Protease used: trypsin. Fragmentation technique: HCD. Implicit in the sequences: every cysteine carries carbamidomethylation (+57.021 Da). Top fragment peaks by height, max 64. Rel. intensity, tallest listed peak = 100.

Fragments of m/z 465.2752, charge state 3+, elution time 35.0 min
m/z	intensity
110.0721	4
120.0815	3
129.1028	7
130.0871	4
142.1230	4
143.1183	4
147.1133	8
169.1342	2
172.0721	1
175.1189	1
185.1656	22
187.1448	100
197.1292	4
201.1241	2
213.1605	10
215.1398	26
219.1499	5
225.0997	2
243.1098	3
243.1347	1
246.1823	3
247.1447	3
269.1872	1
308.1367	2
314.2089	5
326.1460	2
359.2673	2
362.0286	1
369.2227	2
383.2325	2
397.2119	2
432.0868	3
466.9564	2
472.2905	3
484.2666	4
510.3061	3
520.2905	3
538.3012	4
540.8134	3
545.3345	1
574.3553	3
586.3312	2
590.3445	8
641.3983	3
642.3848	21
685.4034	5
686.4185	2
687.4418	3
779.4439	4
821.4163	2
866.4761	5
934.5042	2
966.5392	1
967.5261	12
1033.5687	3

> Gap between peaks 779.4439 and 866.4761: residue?
The gap is 87.0322, which matches serine (S), residue mass 87.0320.

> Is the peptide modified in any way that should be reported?
Yes. Modification entry: deamidation on Q10.

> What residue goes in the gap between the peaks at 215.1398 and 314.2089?
The step is 99.0691; valine (V) has residue mass 99.0684 and matches it.

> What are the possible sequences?
TIVITSHPGQ(deam)IVK
Probability correct: 0.99
Alternatives: none

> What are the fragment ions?
147.1133 y1, 246.1823 y2, 359.2673 y3, 545.3345 y5, 642.3848 y6, 779.4439 y7, 866.4761 y8, 967.5261 y9, 484.2666 y9++, 540.8134 y10++, 590.3445 y11++, 215.1398 b2, 314.2089 b3, 129.1028 y1-H2O, 130.0871 y1-NH3, 197.1292 b2-H2O, 187.1448 a2, 185.1656 IV-CO internal, 213.1605 IV internal, 225.0997 SH internal, 243.1347 Q(deam)I internal, 308.1367 TSH-H2O internal, 326.1460 TSH internal, 397.2119 PGQ(deam)I internal, 110.0721 H immonium

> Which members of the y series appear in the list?
y1, y2, y3, y5, y6, y7, y8, y9, y10 and y11.